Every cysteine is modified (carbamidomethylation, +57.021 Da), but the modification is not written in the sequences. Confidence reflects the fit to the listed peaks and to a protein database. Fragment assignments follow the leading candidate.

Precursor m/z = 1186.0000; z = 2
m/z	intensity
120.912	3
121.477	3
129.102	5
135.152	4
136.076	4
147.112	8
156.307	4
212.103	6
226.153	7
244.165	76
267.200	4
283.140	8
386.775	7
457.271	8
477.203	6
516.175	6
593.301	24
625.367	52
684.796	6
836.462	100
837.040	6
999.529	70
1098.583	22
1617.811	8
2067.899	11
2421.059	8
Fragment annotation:
147.112	y1 +K
244.165	y2 +P
457.271	y4 +NV
625.367	y6 +PA
836.462	y8 +PN
999.529	y9 +Y
1098.583	y10 +V
129.102	y1-H2O
226.153	y2-H2O
212.103	int PN
283.140	int NPA
593.301	int PNPANV
136.076	imm. Y
Interpretation: [Carbamyl]-FCNMETGETCVYPNPANVPK [fairly confident, 90%]
Mods: carbamylation on the N-terminus
Elemental formula: C100H151N27O34S3
Precursor mass error: -9.5 ppm
Bonds covered: 7 of 19
From protein: Collagen alpha-1(II) chain (COL2A1, P02458)
Position in protein: 1314-1333
Protein's organism: Homo sapiens
Observed mass: 2369.985 Da
Order taken from the database: F1-C10, P13-N14, P15-A16, N17-V18

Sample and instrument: The sample under study is from Homo sapiens. The peptide ions were fragmented by HCD.